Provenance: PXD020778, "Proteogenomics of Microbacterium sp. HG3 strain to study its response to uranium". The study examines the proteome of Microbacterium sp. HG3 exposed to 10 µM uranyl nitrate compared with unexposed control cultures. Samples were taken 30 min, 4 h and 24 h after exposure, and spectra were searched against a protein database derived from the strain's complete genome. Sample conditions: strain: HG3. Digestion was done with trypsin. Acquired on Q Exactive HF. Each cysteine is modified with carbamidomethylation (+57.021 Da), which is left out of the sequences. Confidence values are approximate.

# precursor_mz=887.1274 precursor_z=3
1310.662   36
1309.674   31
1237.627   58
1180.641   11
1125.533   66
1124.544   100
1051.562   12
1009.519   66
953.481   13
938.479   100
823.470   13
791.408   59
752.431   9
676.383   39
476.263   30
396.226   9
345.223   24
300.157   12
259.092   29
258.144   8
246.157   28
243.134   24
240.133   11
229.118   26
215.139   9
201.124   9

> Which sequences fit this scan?
VEKPQAVDALEEIIDAFDSIMVAR
Conf.: firm

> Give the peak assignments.
201.124 -> a2, 215.139 -> internal LE-CO, 229.118 -> b2, 240.133 -> internal EK-H2O, 243.134 -> internal LE, 246.157 -> y2, 258.144 -> internal EK, 259.092 -> internal EE, 300.157 -> internal DAL, 345.223 -> y3, 396.226 -> internal PQAV, 476.263 -> y4, 676.383 -> y6, 752.431 -> b7, 791.408 -> y7, 1009.519 -> y9, 1051.562 -> b10, 1124.544 -> y10, 1180.641 -> b11, 1237.627 -> y11, 1309.674 -> b12

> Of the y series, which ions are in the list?
y2, y3, y4, y6, y7, y9, y10 and y11.